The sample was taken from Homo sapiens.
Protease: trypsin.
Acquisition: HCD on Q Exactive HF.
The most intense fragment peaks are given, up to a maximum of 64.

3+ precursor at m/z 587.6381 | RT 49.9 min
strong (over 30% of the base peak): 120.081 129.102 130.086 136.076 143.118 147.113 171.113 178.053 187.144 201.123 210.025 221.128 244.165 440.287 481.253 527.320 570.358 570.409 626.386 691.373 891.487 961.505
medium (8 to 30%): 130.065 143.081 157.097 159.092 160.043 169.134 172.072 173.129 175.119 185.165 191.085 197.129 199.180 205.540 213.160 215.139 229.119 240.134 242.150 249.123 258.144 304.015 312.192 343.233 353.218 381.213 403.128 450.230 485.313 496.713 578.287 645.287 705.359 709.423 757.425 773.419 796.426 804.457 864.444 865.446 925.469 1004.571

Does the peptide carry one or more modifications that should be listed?
Yes. On the peptide: oxidation on M11.

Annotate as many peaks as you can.
147.113 -> y1 +K; 343.233 -> y3 +PV; 440.287 -> y4 +P; 527.320 -> y5 +S; 626.386 -> y6 +V; 773.419 -> y7 +M[Oxidation]; 171.113 -> b2 +VA; 258.144 -> b3 +S; 129.102 -> y1-H2O; 130.086 -> y1-NH3; 709.423 -> y7-CH4SO; 240.134 -> b3-H2O; 143.118 -> a2; 381.213 -> VSPP internal

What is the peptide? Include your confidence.
VASMDSIGNLM[Oxidation]VSPPVK 90%; VASM[Oxidation]DSIGNLMVSPPVK 10%
The site of the modification is ambiguous.

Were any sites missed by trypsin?
None.